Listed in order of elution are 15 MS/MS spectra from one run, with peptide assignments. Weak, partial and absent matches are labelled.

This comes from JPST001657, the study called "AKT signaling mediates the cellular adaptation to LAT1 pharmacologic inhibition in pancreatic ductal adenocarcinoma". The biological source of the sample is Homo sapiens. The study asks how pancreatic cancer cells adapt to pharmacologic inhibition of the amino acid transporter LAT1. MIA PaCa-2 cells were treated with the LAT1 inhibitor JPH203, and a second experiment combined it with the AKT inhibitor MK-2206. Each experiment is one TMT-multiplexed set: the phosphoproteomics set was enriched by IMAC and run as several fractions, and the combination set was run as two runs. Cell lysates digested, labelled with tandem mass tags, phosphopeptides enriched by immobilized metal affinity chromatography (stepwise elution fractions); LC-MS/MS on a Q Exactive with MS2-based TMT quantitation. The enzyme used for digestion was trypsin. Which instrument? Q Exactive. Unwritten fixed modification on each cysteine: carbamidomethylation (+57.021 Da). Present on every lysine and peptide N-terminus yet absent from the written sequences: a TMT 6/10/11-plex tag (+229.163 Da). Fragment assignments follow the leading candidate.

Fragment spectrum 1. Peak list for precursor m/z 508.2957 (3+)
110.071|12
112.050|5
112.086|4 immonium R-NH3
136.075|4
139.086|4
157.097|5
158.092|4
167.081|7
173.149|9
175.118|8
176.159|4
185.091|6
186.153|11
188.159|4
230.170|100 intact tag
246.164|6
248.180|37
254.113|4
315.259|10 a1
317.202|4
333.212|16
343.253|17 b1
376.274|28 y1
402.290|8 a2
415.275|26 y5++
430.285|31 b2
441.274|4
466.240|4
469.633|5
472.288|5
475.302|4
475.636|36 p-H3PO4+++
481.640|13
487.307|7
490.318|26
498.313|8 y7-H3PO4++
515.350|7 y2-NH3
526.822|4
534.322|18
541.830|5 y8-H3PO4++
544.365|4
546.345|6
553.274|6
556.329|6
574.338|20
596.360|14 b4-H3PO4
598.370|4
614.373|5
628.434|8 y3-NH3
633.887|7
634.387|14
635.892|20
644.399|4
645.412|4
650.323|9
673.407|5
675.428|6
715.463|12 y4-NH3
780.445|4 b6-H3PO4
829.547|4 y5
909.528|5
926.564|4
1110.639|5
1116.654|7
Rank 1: LSPS[+79.9663]PSLRK (99%)
Precursor error: -2.2 ppm
Intensity explained: 46%
Bond coverage: 4 of 8
Organism: Homo sapiens
Precursor neutral mass: 1521.865 Da

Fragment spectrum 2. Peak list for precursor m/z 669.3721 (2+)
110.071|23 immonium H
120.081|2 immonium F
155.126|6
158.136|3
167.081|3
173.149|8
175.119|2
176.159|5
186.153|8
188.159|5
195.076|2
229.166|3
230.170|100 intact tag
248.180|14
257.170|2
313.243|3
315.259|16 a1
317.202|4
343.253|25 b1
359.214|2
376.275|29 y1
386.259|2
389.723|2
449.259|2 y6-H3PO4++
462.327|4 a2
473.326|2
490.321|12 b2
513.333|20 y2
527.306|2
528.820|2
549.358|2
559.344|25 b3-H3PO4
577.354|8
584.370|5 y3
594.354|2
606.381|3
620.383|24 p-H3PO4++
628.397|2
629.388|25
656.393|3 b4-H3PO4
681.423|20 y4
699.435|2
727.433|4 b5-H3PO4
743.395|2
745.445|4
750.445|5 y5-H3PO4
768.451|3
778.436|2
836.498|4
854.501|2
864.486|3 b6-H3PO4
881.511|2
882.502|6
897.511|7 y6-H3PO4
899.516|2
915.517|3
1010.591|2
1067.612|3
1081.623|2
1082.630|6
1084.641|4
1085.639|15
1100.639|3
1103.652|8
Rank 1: LFS[+79.9663]PAHK (99%)
Precursor error: -1.0 ppm
Intensity explained: 63%
Bond coverage: 6 of 6
Organism: Homo sapiens
Precursor neutral mass: 1336.730 Da

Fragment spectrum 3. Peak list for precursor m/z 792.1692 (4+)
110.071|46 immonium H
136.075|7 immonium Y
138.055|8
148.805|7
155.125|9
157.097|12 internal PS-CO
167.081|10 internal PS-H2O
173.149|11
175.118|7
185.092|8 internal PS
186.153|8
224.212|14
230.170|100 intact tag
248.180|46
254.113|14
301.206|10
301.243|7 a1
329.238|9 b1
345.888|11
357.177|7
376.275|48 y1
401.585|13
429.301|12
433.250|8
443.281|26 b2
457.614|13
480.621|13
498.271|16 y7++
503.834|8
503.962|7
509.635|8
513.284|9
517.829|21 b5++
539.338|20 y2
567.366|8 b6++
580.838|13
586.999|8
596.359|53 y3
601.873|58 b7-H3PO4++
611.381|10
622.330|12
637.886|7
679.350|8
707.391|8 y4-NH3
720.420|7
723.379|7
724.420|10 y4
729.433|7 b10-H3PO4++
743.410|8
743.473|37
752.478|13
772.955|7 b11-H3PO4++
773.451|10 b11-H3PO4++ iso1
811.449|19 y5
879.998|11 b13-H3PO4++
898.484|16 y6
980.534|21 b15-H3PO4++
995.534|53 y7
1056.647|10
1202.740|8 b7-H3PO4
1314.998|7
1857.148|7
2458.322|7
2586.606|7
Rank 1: VNPHKVS[+79.9663]PASSVDSNIPSSQGYK (98%)
Precursor error: +0.0 ppm
Intensity explained: 60%
Bond coverage: 11 of 22
Organism: Homo sapiens
Precursor neutral mass: 3164.648 Da

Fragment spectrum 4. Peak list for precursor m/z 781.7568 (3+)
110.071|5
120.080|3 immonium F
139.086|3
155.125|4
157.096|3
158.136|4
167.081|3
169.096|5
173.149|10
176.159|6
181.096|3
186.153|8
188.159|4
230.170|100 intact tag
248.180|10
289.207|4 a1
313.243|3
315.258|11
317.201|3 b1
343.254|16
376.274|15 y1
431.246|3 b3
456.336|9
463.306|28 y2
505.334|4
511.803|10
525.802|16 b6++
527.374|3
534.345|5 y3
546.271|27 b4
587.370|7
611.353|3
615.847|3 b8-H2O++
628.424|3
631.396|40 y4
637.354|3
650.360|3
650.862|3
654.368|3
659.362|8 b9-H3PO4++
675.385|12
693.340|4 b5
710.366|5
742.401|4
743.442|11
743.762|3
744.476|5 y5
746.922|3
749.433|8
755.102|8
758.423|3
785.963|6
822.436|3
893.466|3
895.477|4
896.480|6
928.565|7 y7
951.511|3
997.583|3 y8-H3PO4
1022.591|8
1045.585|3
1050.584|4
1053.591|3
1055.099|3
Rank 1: SGGDFKPTS[+79.9663]PSLPASK (55%) / SGGDFKPT[+79.9663]SPSLPASK (40%)
The doubt is over which residue is modified.
Organism: Homo sapiens
Precursor neutral mass: 2342.249 Da

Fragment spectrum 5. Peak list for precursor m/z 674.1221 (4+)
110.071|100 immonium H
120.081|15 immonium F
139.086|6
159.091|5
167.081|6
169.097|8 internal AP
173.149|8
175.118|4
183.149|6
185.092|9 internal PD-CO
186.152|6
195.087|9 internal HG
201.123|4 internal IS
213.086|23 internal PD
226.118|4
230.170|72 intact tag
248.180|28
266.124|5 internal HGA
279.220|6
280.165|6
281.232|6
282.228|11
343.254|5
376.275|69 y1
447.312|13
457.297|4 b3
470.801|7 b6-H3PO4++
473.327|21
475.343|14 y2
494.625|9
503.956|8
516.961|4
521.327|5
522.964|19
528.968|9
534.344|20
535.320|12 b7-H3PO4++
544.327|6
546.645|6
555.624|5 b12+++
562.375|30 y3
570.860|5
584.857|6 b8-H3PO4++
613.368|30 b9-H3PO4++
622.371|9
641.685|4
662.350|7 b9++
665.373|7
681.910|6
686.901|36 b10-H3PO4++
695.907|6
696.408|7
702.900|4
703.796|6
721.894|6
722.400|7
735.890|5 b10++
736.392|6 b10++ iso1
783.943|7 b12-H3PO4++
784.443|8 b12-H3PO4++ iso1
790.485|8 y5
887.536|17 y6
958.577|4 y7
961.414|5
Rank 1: GGLKGS[+79.9663]EVGFHGAAPDISVK (99%)
Precursor error: +1.3 ppm
Intensity explained: 63%
Bond coverage: 10 of 19
Organism: Homo sapiens
Precursor neutral mass: 2692.459 Da

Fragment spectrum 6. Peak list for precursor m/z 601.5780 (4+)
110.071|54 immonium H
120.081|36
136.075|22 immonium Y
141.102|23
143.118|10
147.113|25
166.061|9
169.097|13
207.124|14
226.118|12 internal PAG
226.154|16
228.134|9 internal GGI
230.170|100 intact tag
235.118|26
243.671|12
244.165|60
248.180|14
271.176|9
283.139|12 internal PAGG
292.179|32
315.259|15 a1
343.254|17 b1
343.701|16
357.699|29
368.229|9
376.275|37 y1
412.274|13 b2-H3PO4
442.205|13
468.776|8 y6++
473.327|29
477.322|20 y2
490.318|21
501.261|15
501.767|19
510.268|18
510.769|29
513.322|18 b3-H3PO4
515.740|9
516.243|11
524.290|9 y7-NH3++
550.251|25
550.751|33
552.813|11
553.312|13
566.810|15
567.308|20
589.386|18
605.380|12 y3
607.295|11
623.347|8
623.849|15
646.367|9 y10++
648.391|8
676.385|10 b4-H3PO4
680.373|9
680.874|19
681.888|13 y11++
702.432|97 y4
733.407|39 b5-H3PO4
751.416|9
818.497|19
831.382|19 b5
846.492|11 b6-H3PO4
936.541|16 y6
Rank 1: IS[+79.9663]TYGLPAGGIQPHPQTK (80%) / IST[+79.9663]YGLPAGGIQPHPQTK (15%)
The doubt is over which residue is modified.
Organism: Homo sapiens
Precursor neutral mass: 2402.283 Da

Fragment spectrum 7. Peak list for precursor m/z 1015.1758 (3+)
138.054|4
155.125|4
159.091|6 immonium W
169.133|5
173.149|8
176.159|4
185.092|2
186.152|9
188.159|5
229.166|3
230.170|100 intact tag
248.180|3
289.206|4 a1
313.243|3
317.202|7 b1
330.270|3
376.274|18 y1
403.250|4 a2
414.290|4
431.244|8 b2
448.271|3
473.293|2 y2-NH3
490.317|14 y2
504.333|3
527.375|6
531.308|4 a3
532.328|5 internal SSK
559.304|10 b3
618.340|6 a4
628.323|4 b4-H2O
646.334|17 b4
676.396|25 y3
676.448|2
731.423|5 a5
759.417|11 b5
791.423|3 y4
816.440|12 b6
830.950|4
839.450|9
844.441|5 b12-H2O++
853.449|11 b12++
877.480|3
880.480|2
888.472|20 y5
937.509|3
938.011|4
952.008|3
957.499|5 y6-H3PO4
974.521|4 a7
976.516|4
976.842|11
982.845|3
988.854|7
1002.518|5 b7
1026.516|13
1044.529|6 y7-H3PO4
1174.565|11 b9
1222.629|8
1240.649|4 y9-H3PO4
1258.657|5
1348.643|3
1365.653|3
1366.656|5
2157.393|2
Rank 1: SNQSLGWGDSSKPVSS[+79.9663]PDWNK (90%)
Precursor error: -0.0 ppm
Intensity explained: 67%
Bond coverage: 14 of 20
Organism: Homo sapiens
Precursor neutral mass: 3042.506 Da

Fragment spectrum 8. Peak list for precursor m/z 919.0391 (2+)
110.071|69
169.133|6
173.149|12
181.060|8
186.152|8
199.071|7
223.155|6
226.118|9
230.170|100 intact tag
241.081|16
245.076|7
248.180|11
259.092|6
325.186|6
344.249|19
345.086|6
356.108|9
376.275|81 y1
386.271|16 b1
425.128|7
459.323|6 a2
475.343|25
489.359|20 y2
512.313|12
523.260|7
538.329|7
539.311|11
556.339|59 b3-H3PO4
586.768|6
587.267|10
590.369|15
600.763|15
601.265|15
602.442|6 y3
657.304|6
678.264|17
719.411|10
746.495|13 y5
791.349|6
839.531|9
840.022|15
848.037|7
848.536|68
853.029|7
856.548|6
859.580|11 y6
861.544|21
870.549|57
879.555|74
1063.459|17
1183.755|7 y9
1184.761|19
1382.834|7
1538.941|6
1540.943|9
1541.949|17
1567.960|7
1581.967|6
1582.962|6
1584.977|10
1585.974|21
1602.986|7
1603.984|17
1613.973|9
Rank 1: RTS[+79.9663]PQVLGSILK (90%) / RT[+79.9663]SPQVLGSILK (10%)
The doubt is over which residue is modified.
Precursor error: -0.2 ppm
Intensity explained: 29%
Bond coverage: 7 of 11
Organism: Homo sapiens
Precursor neutral mass: 1836.064 Da

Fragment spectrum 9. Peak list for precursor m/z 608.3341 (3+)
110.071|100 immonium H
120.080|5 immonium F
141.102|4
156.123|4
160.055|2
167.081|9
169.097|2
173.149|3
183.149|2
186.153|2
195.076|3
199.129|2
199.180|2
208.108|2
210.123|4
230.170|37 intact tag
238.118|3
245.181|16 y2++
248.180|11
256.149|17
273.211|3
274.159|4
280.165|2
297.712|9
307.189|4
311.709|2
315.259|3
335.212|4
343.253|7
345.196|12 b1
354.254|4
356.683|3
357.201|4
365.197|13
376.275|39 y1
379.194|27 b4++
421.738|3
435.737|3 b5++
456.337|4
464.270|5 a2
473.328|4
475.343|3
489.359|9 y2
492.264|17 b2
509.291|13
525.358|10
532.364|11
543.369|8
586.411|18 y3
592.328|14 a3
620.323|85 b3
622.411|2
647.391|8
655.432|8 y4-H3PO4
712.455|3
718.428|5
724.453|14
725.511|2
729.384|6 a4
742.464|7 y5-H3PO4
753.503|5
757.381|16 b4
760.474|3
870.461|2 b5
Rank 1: DFQHLISS[+79.9663]PLK (85%) / DFQHLIS[+79.9663]SPLK (10%)
The doubt is over which residue is modified.
Precursor error: +0.5 ppm
Intensity explained: 65%
Bond coverage: 8 of 10
Organism: Homo sapiens
Precursor neutral mass: 1821.980 Da

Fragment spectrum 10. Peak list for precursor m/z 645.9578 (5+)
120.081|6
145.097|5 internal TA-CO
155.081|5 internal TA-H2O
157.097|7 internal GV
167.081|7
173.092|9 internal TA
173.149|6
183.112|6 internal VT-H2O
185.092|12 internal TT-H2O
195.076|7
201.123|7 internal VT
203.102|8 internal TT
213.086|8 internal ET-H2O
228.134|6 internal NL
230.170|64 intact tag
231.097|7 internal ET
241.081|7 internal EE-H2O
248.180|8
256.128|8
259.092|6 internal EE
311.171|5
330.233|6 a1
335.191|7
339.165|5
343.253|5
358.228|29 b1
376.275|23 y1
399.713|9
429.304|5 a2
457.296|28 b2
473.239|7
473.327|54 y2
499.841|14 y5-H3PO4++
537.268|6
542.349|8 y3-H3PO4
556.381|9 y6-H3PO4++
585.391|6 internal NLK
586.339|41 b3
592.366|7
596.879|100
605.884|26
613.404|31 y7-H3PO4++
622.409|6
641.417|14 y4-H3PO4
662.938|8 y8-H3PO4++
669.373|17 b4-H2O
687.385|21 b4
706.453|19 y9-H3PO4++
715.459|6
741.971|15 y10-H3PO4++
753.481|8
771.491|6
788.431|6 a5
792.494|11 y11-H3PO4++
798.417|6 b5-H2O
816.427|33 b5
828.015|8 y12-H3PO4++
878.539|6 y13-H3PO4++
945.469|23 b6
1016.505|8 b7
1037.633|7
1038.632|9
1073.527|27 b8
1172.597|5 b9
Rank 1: QVETEEAGVVTTATASVNLKVS[+79.9663]PK (99%)
Precursor error: +0.4 ppm
Intensity explained: 71%
Bond coverage: 11 of 23
Organism: Homo sapiens
Precursor neutral mass: 3224.753 Da

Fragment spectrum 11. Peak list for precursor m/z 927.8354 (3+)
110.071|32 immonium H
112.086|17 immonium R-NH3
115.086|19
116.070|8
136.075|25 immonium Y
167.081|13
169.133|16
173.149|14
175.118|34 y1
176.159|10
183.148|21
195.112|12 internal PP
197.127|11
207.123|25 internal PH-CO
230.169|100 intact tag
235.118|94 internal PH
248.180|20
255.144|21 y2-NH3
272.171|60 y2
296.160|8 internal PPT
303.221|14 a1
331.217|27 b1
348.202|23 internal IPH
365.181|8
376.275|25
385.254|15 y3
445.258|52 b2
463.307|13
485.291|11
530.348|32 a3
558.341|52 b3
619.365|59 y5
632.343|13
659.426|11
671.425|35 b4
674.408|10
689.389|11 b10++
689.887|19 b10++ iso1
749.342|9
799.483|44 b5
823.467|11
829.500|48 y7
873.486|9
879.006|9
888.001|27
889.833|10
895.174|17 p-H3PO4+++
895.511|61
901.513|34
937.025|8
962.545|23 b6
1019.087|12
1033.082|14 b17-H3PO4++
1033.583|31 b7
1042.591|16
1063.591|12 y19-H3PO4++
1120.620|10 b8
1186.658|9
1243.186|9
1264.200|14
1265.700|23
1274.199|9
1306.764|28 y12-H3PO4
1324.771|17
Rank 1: TNILQYASTRPPTLS[+79.9663]PIPHIPR (90%) / TNILQYASTRPPT[+79.9663]LSPIPHIPR (5%)
The doubt is over which residue is modified.
Precursor error: -3.5 ppm
Intensity explained: 66%
Bond coverage: 14 of 21
Organism: Homo sapiens
Precursor neutral mass: 2780.484 Da

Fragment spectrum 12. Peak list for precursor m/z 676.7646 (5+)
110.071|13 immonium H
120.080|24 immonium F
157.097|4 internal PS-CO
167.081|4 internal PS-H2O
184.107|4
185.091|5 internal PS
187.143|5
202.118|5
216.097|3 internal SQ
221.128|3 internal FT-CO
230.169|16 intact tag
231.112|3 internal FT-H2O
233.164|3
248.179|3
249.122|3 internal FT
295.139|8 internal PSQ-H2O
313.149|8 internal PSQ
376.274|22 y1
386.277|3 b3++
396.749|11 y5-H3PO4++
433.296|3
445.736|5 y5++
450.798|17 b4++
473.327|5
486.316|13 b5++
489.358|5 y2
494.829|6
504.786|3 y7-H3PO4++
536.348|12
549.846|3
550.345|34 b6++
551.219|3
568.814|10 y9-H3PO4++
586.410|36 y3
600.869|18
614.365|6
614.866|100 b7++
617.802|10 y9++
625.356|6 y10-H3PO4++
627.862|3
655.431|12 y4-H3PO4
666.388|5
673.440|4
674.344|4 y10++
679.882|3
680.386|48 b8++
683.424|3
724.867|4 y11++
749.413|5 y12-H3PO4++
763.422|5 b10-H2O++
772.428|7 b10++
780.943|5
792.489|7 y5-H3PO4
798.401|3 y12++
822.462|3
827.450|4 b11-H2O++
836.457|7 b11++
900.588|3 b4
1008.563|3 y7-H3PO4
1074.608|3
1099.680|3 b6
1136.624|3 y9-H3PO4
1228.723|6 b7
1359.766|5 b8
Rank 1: AKLEAQEMPSQLFTLGASEHS[+79.9663]PLK (99%)
Precursor error: -0.0 ppm
Intensity explained: 83%
Bond coverage: 16 of 23
Organism: Homo sapiens
Precursor neutral mass: 3378.787 Da

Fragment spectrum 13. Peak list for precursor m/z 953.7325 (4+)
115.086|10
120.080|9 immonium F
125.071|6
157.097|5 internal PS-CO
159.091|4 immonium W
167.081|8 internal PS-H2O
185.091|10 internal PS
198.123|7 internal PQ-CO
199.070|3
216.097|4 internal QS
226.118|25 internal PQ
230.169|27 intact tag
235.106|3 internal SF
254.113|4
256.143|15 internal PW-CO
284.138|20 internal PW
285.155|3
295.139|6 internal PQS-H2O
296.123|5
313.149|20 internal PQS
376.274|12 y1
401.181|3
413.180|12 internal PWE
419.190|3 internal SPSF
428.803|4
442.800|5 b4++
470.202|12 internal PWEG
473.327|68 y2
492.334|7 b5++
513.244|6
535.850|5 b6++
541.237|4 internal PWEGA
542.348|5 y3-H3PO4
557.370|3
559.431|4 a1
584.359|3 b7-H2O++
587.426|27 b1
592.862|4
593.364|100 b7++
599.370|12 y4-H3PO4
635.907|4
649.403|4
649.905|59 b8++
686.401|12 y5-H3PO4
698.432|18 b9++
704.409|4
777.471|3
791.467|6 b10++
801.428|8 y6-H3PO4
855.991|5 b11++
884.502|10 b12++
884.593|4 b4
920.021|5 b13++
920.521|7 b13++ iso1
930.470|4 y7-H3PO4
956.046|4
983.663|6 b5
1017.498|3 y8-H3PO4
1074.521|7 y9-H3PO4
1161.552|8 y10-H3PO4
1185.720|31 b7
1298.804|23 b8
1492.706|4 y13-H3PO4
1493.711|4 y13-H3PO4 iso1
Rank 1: KPSLVSDLPWEGAAPQSPSFSGSEDSGS[+79.9663]PK (98%)
Precursor error: +1.2 ppm
Intensity explained: 91%
Bond coverage: 13 of 29
Organism: Homo sapiens
Precursor neutral mass: 3810.901 Da

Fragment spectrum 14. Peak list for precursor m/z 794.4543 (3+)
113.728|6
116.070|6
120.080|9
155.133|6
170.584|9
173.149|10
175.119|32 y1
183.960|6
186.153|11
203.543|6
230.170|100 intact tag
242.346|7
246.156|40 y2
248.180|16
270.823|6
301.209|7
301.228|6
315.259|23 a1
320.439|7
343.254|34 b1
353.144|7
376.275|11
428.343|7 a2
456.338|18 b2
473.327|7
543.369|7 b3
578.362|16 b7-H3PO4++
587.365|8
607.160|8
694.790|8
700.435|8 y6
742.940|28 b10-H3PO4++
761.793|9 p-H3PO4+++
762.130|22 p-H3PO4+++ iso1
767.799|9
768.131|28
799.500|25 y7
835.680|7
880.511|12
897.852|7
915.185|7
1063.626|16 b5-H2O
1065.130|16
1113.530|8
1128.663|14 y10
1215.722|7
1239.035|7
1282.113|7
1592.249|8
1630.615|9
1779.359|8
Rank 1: LLST[+79.9663]KGDTLDVVLLEAR (90%) / LLS[+79.9663]TKGDTLDVVLLEAR (5%)
The doubt is over which residue is modified.
Precursor error: +1.1 ppm
Intensity explained: 57%
Bond coverage: 8 of 16
Organism: Homo sapiens
Precursor neutral mass: 2380.341 Da

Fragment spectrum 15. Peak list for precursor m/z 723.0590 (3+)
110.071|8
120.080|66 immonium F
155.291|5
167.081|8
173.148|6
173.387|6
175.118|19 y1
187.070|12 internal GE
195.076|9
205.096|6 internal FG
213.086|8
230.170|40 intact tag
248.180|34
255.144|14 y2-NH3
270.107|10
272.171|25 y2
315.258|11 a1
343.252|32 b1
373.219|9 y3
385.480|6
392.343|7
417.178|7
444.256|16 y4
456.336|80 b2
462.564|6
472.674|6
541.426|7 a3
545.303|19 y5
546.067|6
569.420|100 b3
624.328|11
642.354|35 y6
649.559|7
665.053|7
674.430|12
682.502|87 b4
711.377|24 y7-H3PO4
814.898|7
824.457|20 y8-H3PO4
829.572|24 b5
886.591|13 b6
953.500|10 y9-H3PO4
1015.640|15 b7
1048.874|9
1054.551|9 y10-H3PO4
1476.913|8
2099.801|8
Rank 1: ILLLFGETELS[+79.9663]PTATPR (99%)
Precursor error: +0.5 ppm
Intensity explained: 77%
Bond coverage: 13 of 16
Organism: Homo sapiens
Precursor neutral mass: 2166.155 Da